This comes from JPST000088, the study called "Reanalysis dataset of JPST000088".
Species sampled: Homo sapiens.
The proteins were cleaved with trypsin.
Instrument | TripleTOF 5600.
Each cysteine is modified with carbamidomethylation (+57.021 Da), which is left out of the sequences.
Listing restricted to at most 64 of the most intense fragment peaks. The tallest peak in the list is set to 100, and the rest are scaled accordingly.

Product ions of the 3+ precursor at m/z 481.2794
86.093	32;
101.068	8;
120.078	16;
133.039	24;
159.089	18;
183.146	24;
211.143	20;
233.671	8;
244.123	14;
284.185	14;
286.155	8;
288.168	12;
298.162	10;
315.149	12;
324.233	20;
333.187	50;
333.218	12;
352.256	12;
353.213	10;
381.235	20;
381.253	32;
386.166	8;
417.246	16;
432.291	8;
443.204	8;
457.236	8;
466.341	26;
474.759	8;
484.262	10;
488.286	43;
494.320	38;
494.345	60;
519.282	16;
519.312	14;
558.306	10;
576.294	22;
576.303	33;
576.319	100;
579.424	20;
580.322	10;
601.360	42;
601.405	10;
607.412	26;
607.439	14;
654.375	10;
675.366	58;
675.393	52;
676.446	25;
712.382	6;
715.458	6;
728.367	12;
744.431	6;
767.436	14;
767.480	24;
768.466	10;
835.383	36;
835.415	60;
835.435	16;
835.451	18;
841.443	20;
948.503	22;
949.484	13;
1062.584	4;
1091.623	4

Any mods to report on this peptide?
No, none to report.

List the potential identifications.
IGLPILCVGSVWK
Confidence: 0.99

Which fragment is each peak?
ion	m/z
imm(W)	159.089
y(2)	333.187
b(4)	381.253
a(5)	466.341
y(8)++	474.759
internal PILC	484.262
b(5)	494.345
y(5)-H2O	558.306
y(5)	576.319
a(6)	579.424
b(6)	607.412
y(6)	675.393
b(7)	767.436
y(7)	835.415
y(8)	948.503
b(11)-H2O	1091.623

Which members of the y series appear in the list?
y2, y5, y6, y7 and y8.

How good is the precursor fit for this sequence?
Using the theoretical m/z of 481.2794, one obtains an error of +0.1 ppm.

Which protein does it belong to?
N-acetyl-D-glucosamine kinase (NAGK, Q9UJ70), residues 262 to 274.

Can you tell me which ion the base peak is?
The ion y(5) accounts for m/z 576.319: the last 5 residues (GSVWK), charge 1+.